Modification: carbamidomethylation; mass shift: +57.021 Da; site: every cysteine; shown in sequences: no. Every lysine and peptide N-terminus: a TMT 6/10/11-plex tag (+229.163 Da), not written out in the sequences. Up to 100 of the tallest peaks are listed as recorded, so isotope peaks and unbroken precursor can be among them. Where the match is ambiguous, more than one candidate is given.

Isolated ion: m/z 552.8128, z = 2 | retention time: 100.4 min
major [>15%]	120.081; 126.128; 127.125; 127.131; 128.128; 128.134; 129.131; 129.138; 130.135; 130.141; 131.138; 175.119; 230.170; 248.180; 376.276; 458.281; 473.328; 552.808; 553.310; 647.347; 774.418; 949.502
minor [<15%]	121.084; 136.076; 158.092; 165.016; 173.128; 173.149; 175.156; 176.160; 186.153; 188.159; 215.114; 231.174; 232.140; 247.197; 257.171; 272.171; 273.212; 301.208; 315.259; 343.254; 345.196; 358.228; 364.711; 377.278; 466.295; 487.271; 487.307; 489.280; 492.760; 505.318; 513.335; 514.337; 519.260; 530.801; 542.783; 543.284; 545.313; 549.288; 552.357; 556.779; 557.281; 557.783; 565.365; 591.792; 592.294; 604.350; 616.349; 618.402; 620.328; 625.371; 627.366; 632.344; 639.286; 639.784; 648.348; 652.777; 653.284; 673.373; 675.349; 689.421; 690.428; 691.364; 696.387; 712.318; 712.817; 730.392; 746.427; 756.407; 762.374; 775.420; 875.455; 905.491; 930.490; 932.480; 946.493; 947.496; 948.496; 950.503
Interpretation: LDSAGTVGR
Assignment confidence: firm, 99%
Error: -2.5 ppm | Share of listed intensity explained: 55% | Protein match: Protein Wnt-10a (WNT10A, Q9GZT5) | Protein positions: 352-360 | Neutral mass: 1103.611 Da
Identified fragments: {"128.13": "reporter ion", "230.17": "cleaved tag", "128.13": "reporter ion", "129.13": "reporter ion", "127.13": "reporter ion", "130.14": "reporter ion", "130.14": "reporter ion", "126.13": "reporter ion", "129.14": "reporter ion", "647.35": "y7", "131.14": "reporter ion", "175.12": "y1", "127.13": "reporter ion", "458.28": "b2", "774.42": "b6", "673.37": "b5", "158.09": "y1-17", "543.28": "y6-17", "762.37": "y8", "215.11": "y2-17", "315.26": "a1", "343.25": "b1", "746.43": "a6", "756.41": "b6-18", "231.17": "cleaved tag M+1", "648.35": "y7 M+1", "616.35": "b4", "545.31": "b3", "232.14": "y2", "775.42": "b6 M+1", "489.28": "y5"}

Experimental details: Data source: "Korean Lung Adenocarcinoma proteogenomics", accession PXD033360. The sample analysed here came from Homo sapiens. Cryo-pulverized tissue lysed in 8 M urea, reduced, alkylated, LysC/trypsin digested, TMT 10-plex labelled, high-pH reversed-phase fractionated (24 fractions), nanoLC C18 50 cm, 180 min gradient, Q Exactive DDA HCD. Experimental condition: material: lung tissue; clinical group: never-smoker lung adenocarcinoma without EGFR or ALK alteration; extract: tryptic peptides, high-pH reversed-phase fraction, global proteome; fraction: 12. Protease used: trypsin. Spectra were recorded on Q Exactive using HCD fragmentation.